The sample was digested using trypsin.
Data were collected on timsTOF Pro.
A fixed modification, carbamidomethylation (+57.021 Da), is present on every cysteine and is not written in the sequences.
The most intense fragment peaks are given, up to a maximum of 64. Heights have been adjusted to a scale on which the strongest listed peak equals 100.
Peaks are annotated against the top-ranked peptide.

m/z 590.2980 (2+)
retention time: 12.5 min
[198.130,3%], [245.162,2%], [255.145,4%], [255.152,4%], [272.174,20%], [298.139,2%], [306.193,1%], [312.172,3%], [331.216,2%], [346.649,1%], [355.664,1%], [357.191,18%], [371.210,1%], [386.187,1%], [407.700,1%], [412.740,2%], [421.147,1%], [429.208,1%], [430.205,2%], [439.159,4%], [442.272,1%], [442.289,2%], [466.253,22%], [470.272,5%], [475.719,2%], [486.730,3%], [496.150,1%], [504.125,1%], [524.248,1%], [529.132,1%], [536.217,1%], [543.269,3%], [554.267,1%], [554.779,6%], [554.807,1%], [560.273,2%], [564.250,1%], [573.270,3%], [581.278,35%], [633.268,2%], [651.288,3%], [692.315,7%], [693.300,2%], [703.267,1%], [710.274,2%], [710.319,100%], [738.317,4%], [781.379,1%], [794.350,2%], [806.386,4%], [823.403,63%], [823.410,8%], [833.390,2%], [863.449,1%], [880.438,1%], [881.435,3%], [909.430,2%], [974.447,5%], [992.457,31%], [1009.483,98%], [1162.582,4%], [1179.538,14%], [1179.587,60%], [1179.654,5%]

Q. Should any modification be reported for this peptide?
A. No reportable modification.

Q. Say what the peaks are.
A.
* 272.17 = y2 +PR
* 466.25 = y4 +GH
* 581.28 = y5 +D
* 710.32 = y6 +E
* 355.66 = y6++
* 823.40 = y7 +L
* 1009.48 = y8 +W
* 554.78 = y9++ +V
* 357.19 = b3 +AVW
* 470.27 = b4 +L
* 255.15 = y2-NH3
* 564.25 = y5-NH3
* 692.32 = y6-H2O
* 693.30 = y6-NH3
* 806.39 = y7-NH3
* 992.46 = y8-NH3
* 1179.59 = precursor
* 439.16 = int(EDGH)

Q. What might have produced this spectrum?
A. AVWLEDGHPR
P(correct): 99%